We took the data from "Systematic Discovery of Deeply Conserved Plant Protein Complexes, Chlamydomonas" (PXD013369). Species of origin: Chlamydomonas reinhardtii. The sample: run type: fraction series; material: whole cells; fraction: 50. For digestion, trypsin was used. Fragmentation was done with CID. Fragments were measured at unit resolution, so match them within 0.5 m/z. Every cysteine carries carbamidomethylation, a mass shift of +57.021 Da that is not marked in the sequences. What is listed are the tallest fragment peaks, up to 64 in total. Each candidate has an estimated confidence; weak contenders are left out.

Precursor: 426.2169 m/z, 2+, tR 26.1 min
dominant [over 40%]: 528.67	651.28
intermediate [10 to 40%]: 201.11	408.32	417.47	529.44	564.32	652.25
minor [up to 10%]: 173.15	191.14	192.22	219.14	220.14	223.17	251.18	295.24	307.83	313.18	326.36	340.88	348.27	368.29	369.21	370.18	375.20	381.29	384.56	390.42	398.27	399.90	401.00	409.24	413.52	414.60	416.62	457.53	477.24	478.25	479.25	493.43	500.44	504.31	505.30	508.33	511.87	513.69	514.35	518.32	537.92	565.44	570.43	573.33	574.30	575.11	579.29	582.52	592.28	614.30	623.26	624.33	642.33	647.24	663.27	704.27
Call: AEFESLR
ID confidence: good, 95%
Mods: none
Chemical formula: C37H58N10O13
Calculated mass: 850.4185 Da
Precursor error: +0.9 ppm
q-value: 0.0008
Protein: Uncharacterized protein (CHLRE_17g720450v5, A0A2K3CQA7)
Protein positions: 726-732
Stretches of unproven order: A1-E2, L6-R7
Labelled peaks: 173.15 [a2+] | 201.11 [b2+] | 326.36 [y5++] | 348.27 [b3+] | 375.20 [y3+] | 417.47 [prec-H2O++] | 477.24 [b4+] | 478.25 [b4+ isotope] | 504.31 [y4+] | 505.30 [y4+ isotope] | 564.32 [b5+] | 565.44 [b5+ isotope] | 651.28 [y5+] | 652.25 [y5+ isotope]